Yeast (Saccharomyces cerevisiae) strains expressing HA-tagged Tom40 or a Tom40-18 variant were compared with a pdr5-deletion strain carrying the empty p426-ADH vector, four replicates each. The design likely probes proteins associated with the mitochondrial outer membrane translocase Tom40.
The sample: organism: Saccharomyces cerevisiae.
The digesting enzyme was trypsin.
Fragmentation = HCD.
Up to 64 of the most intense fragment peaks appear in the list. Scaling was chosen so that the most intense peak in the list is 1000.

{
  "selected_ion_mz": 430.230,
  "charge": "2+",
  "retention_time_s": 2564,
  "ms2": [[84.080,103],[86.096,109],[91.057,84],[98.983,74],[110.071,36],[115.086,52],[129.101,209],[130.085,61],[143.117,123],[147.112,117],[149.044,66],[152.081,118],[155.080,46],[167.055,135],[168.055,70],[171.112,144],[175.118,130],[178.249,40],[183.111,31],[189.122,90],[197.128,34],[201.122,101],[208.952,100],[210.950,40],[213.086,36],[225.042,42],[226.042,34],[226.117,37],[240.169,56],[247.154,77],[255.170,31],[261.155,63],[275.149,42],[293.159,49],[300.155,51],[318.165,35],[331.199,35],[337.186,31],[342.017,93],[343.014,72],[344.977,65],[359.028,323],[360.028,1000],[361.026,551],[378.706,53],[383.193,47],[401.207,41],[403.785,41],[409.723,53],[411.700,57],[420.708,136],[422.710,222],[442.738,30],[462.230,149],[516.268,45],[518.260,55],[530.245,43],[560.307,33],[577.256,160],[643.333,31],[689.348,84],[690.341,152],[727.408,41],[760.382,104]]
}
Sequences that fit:
1) VAEEGINK (very likely)
Modified residues: none
Theoretical neutral mass: 858.4447 Da
Backbone bonds with an ion: 5 of 7
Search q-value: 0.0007
Measured neutral mass: 858.445 Da
Order taken from the database: E4-I6
Interpreted peaks: K-NH3 immonium at 84.080; L/I immonium at 86.096; y1-H2O at 129.101; y1-NH3 at 130.085; a2 at 143.117; y1 at 147.112; b2 at 171.112; y2 at 261.155; b3 at 300.155; y5 at 560.307; y6 at 689.348; y7 at 760.382